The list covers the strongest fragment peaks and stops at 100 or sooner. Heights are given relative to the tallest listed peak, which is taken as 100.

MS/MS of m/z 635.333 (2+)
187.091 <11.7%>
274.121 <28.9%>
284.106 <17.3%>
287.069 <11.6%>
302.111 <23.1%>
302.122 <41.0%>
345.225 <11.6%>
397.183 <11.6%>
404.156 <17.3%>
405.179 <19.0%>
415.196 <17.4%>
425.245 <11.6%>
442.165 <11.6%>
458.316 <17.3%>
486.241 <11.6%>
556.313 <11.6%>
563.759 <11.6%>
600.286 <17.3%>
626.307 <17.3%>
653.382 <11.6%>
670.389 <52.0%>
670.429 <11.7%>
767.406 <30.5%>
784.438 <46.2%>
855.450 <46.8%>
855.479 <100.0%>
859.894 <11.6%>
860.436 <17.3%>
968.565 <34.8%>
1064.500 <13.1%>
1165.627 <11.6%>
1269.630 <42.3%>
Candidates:
1) DWIANPDLVAR (99%)
Elemental formula: C57H88N16O17
Calculated monoisotopic mass: 1268.6513 Da
Matched intensity: 59%
Bond coverage: 6 of 10
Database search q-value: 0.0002
From protein: N-ethylmaleimide reductase (nemA, P77258)
Location: 326-336
Taxon: Escherichia coli
Annotation: {"855.48": "y8", "670.39": "y6", "784.44": "y7", "968.57": "y9", "767.41": "y7-NH3", "274.12": "a2", "302.11": "b2", "415.20": "b3", "284.11": "b2-H2O", "458.32": "y4", "600.29": "b5", "345.23": "y3", "397.18": "b3-H2O", "425.25": "int. PDLV", "486.24": "b4", "556.31": "y5-NH3"}

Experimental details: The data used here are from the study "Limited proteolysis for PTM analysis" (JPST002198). Protein cleavage by trypsin. Run on TripleTOF 5600.